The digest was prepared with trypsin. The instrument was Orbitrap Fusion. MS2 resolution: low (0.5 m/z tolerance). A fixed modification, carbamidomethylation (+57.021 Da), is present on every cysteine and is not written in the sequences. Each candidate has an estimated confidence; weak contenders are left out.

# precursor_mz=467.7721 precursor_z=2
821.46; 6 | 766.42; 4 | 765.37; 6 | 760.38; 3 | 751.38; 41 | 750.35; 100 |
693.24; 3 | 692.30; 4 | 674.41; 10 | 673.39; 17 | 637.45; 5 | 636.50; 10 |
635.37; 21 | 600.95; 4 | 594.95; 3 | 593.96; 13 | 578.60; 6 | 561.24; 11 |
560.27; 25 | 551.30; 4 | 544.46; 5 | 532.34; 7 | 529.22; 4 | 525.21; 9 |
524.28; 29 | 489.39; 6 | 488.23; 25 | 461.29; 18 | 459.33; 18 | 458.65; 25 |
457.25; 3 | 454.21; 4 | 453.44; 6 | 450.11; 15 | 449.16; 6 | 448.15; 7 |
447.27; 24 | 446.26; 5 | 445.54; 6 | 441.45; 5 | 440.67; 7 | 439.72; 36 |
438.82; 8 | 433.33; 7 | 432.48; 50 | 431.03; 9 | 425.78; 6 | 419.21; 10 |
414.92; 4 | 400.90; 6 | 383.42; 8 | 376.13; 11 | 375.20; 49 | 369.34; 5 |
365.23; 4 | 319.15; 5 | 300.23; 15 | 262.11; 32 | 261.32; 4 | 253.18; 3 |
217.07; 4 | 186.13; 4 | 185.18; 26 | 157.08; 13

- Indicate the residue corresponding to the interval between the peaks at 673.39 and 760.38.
  Gap of 86.99 observed, consistent with residue mass 87.03 for serine (S).

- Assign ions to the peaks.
  y2 (262.11) | y3 (375.20) | y4 (488.23) | y5 (635.37) | y6 (750.35) | y7 (821.46) | b2 (185.18) | b3 (300.23) | b4 (447.27) | b5 (560.27) | b6 (673.39) | b7 (760.38) | a4 (419.21) | a5 (532.34) | a2 or y1-H2O (157.08) | precursor-H2O 2+ (458.65) | y3 iso1 (376.13) | b4 iso1 (448.15) | y4 iso1 (489.39) | b5 iso1 (561.24) | y5 iso1 (636.50) | b6 iso1 (674.41) | y6 iso1 (751.38)

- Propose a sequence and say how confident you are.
  LADFILSR, probability 99%

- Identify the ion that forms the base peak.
  At m/z 750.35 the ion is y6, which denotes the last 6 residues (DFILSR), charge 1+.

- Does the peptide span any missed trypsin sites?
  No site was missed.